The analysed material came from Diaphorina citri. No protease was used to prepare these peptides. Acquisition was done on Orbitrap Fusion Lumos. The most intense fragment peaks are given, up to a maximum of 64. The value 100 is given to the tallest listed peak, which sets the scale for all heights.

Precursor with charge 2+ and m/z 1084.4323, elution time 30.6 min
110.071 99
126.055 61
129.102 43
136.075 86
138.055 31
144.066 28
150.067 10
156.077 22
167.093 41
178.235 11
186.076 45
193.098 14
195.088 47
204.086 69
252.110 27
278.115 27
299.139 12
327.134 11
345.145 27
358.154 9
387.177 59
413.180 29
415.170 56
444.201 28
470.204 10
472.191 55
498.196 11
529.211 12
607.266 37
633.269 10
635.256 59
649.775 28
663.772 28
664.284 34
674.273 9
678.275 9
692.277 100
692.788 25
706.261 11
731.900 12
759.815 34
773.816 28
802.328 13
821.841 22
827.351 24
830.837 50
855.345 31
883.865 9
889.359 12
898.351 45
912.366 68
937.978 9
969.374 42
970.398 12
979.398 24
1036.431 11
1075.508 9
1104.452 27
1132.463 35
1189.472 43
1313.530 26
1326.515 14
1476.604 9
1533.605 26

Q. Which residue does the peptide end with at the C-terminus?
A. Y, tyrosine.

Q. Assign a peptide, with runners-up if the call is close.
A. GYGHGYGYGGYGHGYGGYYY (99%)

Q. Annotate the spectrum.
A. y2 (345.145), y8 (979.398), y9 (1036.431), y12 (1313.530), y13 (1476.604), y14 (1533.605), b3 (278.115), b4 (415.170), b5 (472.191), b6 (635.256), b7 (692.277), b8 (855.345), b9 (912.366), b10 (969.374), b11 (1132.463), b12 (1189.472), b13 (1326.515), b13(2+) (663.772), b15(2+) (773.816), b16(2+) (802.328), b17(2+) (830.837), y2-H2O (327.134), b7-H2O (674.273), b17-H2O(2+) (821.841), a2 (193.098), a4 (387.177), a5 (444.201), a6 (607.266), a7 (664.284), a8 (827.351), a11 (1104.452), int(GH-CO) (167.093), int(GH) (195.088), int(GHG) (252.110), int(YGH) (358.154), imm(H) (110.071), imm(Y) (136.075)

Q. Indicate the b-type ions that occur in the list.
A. b3, b4, b5, b6, b7, b8, b9, b10, b11, b12, b13, b15, b16 and b17.

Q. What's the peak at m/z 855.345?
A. That peak, m/z 855.345, is b8: the first 8 residues (GYGHGYGY), charge 1+.